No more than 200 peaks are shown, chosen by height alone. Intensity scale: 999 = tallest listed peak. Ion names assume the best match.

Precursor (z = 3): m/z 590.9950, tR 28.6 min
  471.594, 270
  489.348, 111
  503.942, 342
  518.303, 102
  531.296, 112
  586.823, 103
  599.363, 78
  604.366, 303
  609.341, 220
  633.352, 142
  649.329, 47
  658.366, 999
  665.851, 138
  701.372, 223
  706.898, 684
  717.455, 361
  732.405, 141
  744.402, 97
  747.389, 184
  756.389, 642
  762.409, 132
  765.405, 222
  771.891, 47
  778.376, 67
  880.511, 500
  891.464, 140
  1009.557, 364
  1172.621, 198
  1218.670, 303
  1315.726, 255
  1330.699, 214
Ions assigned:
| m/z | ion |
|---|---|
| 489.35 | y4 |
| 604.37 | y5 |
| 717.46 | y6 |
| 880.51 | y7 |
| 1009.56 | y8 |
| 1172.62 | y9 |
| 586.82 | y9(2+) |
| 1330.70 | y11 |
| 665.85 | y11(2+) |
| 701.37 | y12(2+) |
| 765.41 | y13(2+) |
| 599.36 | b6 |
| 762.41 | b7 |
| 891.46 | b8 |
| 756.39 | y13-H2O(2+) |
| 744.40 | b7-H2O |
What it could be:
#1 LKQAGTYEYLDKITK (99%)
Modifications: none | Chemical formula: C81H131N19O25 | Mass error: +3.8 ppm | Bond coverage: 9 of 14 | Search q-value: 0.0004 | Neutral mass: 1769.963 Da

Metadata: Derived from Arabidopsis thaliana. Conditions of this sample: strain: Col-0; time: 2.5 weeks growth; medium: soil, 16 hour photoperiod. Proteolytic enzyme: trypsin. What were the spectra measured on? Q Exactive.